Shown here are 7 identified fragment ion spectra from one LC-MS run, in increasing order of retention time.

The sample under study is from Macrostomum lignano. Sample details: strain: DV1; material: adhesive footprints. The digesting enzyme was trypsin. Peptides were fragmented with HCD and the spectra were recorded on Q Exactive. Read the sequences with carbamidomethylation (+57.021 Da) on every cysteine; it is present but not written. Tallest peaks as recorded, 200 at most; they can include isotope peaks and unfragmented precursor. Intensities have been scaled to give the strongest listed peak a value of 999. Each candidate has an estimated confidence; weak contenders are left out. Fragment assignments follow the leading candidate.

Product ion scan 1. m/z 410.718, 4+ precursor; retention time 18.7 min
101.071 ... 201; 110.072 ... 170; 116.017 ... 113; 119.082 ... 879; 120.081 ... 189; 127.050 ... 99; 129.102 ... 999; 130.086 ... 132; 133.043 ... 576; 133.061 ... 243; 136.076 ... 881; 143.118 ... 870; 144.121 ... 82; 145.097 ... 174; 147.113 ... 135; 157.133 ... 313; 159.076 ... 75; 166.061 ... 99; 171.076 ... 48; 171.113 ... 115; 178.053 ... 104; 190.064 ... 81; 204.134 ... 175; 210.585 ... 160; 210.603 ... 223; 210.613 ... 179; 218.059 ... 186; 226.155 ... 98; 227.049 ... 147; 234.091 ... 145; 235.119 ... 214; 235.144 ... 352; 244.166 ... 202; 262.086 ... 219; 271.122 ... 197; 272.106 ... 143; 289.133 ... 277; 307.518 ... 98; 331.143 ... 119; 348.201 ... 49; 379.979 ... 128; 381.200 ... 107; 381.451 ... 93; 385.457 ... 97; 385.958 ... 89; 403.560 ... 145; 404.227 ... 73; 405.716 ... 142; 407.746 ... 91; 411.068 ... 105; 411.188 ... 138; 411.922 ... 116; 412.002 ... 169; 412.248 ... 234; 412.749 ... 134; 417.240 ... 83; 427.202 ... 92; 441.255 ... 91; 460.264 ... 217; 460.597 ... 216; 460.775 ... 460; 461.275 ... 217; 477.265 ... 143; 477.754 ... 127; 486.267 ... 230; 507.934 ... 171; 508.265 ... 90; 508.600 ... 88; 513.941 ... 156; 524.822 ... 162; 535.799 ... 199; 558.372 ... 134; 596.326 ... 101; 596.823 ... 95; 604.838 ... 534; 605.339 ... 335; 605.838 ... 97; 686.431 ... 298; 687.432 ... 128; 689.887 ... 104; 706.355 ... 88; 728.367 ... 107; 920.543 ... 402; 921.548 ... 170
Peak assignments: y1 = 147.113, y2 = 204.134, y5 = 558.372, y6 = 686.431, y8 = 920.543, y8^2 = 460.775, y8^3 = 307.518, y9^2 = 524.822, y10^2 = 604.838, y10^3 = 403.560, y11^3 = 441.255, y12^2 = 689.887, y12^3 = 460.264, y13^4 = 385.457, b2 = 262.086, y1-H2O = 129.102, y1-NH3 = 130.086, y10-NH3^2 = 596.326, a2 = 234.091, internal CGL = 331.143, imm. Q = 101.071, imm. H = 110.072, imm. C(cam) = 133.043, y12^3 13C = 460.597, y8^2 13C = 461.275, y10-NH3^2 13C = 596.823, y10^2 13C = 605.339, y10^2 13C2 = 605.838, y6 13C = 687.432, y8 13C = 921.548
Possible identities:
1. TCGLCKPHQVRVGK, very high

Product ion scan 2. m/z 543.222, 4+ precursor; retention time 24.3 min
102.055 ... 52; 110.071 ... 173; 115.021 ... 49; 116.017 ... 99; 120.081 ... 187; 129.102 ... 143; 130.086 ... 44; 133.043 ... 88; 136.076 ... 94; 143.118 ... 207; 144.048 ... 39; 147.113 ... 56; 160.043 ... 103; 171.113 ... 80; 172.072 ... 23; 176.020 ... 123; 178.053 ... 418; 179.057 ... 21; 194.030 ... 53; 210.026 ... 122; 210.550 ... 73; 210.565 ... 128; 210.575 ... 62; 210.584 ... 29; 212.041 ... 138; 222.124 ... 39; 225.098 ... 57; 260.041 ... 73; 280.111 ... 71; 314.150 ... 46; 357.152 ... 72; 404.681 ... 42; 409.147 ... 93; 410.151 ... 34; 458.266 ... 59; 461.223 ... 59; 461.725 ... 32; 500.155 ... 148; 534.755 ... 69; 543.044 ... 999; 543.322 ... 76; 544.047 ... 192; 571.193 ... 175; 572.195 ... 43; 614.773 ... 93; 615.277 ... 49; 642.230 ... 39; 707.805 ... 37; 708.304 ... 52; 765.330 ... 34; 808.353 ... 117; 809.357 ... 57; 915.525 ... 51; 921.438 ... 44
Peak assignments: y1 = 147.113, y6 = 808.353, y6^2 = 404.681, y7 = 921.438, y7^2 = 461.223, y8^2 = 534.755, y9^2 = 614.773, y11^2 = 707.805, b2 = 225.098, b4 = 500.155, b5 = 571.193, b6 = 642.230, y1-H2O = 129.102, y1-NH3 = 130.086, imm. E = 102.055, imm. H = 110.071, imm. F = 120.081, imm. C(cam) = 133.043, y7^2 13C = 461.725, b5 13C = 572.195, y9^2 13C = 615.277, y11^2 13C = 708.304, y6 13C = 809.357
Possible identities:
1. HSDCAANGECFLGQCRCK, very high

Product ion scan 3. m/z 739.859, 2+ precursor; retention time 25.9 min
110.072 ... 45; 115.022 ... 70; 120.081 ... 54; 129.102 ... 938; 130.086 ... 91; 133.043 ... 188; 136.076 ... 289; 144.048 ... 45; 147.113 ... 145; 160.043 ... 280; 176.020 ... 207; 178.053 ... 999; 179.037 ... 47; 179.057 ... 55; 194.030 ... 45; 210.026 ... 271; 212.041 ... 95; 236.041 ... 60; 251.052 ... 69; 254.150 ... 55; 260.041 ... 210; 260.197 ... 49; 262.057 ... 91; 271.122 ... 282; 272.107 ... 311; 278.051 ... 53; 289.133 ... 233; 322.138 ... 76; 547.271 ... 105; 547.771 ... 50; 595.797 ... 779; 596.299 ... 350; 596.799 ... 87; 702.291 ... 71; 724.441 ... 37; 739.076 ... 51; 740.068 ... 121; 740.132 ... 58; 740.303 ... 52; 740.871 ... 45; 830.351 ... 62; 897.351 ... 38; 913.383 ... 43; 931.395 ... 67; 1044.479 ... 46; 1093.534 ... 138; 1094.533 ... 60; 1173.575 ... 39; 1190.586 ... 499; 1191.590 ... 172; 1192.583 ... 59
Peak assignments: y1 = 147.113, y2 = 260.197, y9 = 1093.534, y9^2 = 547.271, y10 = 1190.586, y10^2 = 595.797, b2 = 289.133, y1-H2O = 129.102, y1-NH3 = 130.086, b2-H2O = 271.122, b2-NH3 = 272.107, a1 = 133.043, internal PPACFE = 702.291, imm. F = 120.081, y9^2 13C = 547.771, y10^2 13C = 596.299, y10^2 13C2 = 596.799, y9 13C = 1094.533, y10 13C = 1191.590, y10 13C2 = 1192.583
Possible identities:
1. CKPPACFEQTIK, high

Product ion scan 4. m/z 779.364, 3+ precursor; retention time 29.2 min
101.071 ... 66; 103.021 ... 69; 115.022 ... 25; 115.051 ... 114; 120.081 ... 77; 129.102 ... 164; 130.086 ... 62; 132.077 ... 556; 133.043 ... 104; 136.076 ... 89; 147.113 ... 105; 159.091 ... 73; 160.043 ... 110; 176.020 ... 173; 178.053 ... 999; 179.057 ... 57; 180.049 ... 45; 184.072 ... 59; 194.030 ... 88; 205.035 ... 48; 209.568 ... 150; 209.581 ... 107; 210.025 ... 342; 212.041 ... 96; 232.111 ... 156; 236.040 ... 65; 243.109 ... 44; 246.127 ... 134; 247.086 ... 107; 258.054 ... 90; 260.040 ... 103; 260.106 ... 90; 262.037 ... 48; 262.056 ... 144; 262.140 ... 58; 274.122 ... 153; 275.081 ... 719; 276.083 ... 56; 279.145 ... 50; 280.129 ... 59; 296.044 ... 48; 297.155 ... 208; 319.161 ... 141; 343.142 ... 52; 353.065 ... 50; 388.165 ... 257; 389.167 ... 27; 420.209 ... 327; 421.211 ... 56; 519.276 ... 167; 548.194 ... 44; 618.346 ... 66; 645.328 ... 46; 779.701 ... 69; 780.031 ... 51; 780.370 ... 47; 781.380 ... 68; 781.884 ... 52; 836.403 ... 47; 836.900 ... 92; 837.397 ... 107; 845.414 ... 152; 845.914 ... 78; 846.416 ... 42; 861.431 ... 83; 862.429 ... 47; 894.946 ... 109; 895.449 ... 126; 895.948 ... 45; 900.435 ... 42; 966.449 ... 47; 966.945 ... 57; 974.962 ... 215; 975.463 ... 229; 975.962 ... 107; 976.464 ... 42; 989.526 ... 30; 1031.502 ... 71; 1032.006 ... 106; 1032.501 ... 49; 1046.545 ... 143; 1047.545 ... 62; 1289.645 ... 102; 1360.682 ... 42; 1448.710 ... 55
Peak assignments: y1 = 147.113, y2 = 262.140, y3 = 319.161, y4 = 420.209, y5 = 519.276, y6 = 618.346, y8 = 861.431, y9 = 989.526, y10 = 1046.545, y12 = 1289.645, y12^2 = 645.328, y13 = 1360.682, y15^2 = 781.380, y16^2 = 845.414, y17^2 = 894.946, y18^2 = 974.962, y19^2 = 1031.502, b2 = 275.081, b3 = 388.165, b4 = 548.194, y1-H2O = 129.102, y1-NH3 = 130.086, y16-H2O^2 = 836.403, y16-NH3^2 = 836.900, y18-NH3^2 = 966.449, b2-NH3 = 258.054, a2 = 247.086, imm. Q = 101.071, imm. C(cam) = 133.043, imm. W = 159.091, b2 13C = 276.083, b3 13C = 389.167, y4 13C = 421.211, y15^2 13C = 781.884, y16-NH3^2 13C = 837.397, y16^2 13C = 845.914, y16^2 13C2 = 846.416, y8 13C = 862.429, y17^2 13C = 895.449, y17^2 13C2 = 895.948, y18-NH3^2 13C = 966.945, y18^2 13C = 975.463, y18^2 13C2 = 975.962, y18^2 13C3 = 976.464, y19^2 13C = 1032.006, y19^2 13C2 = 1032.501, y10 13C = 1047.545
Possible identities:
1. NCICVQNSAGWGKNEVVTGDK, very high

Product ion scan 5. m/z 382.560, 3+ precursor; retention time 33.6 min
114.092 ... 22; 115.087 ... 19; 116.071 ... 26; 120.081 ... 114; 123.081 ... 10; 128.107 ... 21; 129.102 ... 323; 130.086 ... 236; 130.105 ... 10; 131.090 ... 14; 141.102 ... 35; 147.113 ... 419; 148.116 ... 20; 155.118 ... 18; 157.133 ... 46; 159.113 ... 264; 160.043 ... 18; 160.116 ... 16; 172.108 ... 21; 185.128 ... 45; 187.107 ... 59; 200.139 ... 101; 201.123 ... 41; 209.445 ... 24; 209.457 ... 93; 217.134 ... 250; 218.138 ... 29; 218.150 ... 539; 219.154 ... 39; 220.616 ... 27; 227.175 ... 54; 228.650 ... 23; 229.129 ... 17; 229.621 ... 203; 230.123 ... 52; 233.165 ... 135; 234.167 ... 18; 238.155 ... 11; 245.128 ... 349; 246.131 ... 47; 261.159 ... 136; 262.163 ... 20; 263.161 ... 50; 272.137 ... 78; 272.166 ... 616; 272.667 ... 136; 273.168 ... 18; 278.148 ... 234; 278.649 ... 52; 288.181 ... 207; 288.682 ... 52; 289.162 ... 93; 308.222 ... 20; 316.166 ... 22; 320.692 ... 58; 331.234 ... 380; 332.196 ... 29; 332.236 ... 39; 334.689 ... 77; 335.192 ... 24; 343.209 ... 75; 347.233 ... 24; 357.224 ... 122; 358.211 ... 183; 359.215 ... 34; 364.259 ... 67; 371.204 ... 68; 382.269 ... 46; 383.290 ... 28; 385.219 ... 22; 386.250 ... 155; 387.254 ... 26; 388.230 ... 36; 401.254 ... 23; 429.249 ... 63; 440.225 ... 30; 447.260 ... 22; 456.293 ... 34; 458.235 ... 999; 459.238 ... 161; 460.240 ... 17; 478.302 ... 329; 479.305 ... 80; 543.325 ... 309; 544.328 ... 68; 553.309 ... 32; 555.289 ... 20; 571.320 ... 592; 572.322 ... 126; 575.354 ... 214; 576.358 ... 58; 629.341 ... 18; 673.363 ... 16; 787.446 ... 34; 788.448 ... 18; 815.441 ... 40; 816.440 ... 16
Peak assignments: y1 = 147.113, y2 = 218.150, y3 = 331.234, y4 = 478.302, y5 = 575.354, y5^2 = 288.181, b2 = 187.107, b3 = 343.209, b3^2 = 172.108, b4 = 458.235, b4^2 = 229.621, b5 = 571.320, b6^2 = 334.689, b7 = 815.441, y1-H2O = 129.102, y1-NH3 = 130.086, y2-H2O = 200.139, y2-NH3 = 201.123, b4-H2O = 440.225, b4-H2O^2 = 220.616, b5-H2O = 553.309, a2 = 159.113, a5 = 543.325, a7 = 787.446, internal LA-CO = 157.133, internal LA = 185.128, internal PF-CO = 217.134, internal FL-CO = 233.165, internal PF = 245.128, internal FL = 261.159, internal RD = 272.137, internal FLA = 332.196, internal LPF = 358.211, internal VRD = 371.204, internal RDL = 385.219, internal PFLA = 429.249, imm. F = 120.081, y1-H2O 13C = 130.105, y1-NH3 13C = 131.090, y1 13C = 148.116, a2 13C = 160.116, internal PF-CO 13C = 218.138, y2 13C = 219.154, b4^2 13C = 230.123, internal FL-CO 13C = 234.167, internal PF 13C = 246.131, internal FL 13C = 262.163, y5^2 13C = 288.682, y3 13C = 332.236, b6^2 13C = 335.192, internal LPF 13C = 359.215, b4 13C = 459.238, b4 13C2 = 460.240, y4 13C = 479.305, a5 13C = 544.328, b5 13C = 572.322, y5 13C = 576.358, a7 13C = 788.448, b7 13C = 816.440
Possible identities:
1. SVRDLPFLAK, very high

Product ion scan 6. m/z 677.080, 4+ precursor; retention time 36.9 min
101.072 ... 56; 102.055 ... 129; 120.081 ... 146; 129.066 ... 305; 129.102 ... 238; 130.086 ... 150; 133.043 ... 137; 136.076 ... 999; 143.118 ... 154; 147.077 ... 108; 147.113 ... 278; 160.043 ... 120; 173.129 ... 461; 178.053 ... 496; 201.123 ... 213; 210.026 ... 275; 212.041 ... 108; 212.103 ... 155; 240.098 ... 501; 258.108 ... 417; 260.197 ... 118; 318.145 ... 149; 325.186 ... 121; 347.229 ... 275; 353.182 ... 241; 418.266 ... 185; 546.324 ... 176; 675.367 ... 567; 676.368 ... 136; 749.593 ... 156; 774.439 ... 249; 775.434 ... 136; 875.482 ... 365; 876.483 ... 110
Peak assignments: y1 = 147.113, y2 = 260.197, y3 = 347.229, y4 = 418.266, y5 = 546.324, y6 = 675.367, y7 = 774.439, y8 = 875.482, b2 = 258.108, y1-H2O = 129.102, y1-NH3 = 130.086, y4-NH3^2 = 201.123, b2-H2O = 240.098, b3-H2O = 353.182, a1 = 102.055, imm. Q = 101.072, imm. C(cam) = 133.043, imm. Y = 136.076, y6 13C = 676.368, y8 13C = 876.483
Possible identities:
1. EQICGGGWHNSVYATGLTVEQASLK, high

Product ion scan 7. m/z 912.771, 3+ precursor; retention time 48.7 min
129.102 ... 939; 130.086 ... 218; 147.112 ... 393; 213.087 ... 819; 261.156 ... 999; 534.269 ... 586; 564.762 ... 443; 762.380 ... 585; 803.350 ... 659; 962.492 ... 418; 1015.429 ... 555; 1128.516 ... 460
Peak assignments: y1 = 147.112, y2 = 261.156, y4 = 534.269, y6 = 762.380, y8 = 962.492, b7 = 803.350, b9 = 1015.429, b10 = 1128.516, b10^2 = 564.762, y1-H2O = 129.102, y1-NH3 = 130.086, internal PD = 213.087
Possible identities:
1. DSTDRDLPDLVETGLM[Oxidation]TVDLCINK, high